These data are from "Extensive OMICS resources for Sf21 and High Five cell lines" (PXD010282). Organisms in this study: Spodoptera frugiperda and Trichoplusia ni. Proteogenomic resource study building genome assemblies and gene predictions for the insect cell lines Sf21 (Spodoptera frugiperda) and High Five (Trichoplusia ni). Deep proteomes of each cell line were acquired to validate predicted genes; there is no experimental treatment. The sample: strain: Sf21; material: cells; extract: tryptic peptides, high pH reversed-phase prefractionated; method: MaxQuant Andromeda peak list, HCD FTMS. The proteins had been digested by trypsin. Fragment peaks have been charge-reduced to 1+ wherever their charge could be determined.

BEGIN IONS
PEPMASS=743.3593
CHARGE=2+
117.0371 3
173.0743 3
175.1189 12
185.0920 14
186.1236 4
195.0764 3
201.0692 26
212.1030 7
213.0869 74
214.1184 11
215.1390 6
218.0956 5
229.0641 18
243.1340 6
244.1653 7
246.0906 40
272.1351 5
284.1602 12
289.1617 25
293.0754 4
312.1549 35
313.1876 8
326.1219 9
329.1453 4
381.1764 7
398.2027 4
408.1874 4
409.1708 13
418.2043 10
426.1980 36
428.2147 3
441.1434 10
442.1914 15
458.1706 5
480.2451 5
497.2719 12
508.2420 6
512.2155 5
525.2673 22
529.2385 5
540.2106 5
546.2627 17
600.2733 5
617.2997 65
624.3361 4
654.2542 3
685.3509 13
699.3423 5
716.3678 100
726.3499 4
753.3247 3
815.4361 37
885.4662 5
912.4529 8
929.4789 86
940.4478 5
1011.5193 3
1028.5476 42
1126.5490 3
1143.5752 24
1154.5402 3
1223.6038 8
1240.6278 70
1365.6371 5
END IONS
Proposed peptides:
1. MNPDVNVVAQENR 0.99
Calculated monoisotopic mass: 1484.7042 Da | Precursor mass error: -0.1 ppm | Intensity explained: 82% | Bonds covered: 11 of 12 | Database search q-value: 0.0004 | Taxon: Spodoptera frugiperda | Neutral mass: 1484.704 Da
Identified fragments: y(1) 175.1189; internal PD-CO 185.0920; internal VN-CO 186.1236; internal NP 212.1030; internal PD 213.0869; internal VN 214.1184; a(2) 218.0956; b(2)-NH3 229.0641; b(2) 246.0906; y(2)-NH3 272.1351; y(2) 289.1617; internal PDV 312.1549; internal VNV 313.1876; internal DVN 329.1453; y(3) 418.2043; internal NPDV 426.1980; internal DVNV 428.2147; b(4)-NH3 441.1434; b(4) 458.1706; internal PDVNV 525.2673; y(4)-NH3 529.2385; b(5)-NH3 540.2106; y(4) 546.2627; y(5)-NH3 600.2733; y(5) 617.2997; internal PDVNVV 624.3361; b(6)-NH3 654.2542; y(6)-NH3 699.3423; y(6) 716.3678; b(7)-NH3 753.3247; y(7) 815.4361; y(8)-NH3 912.4529; y(8) 929.4789; b(9) 940.4478; y(9)-NH3 1011.5193; y(9) 1028.5476; y(10)-NH3 1126.5490; y(10) 1143.5752; y(11)-NH3 1223.6038; y(11) 1240.6278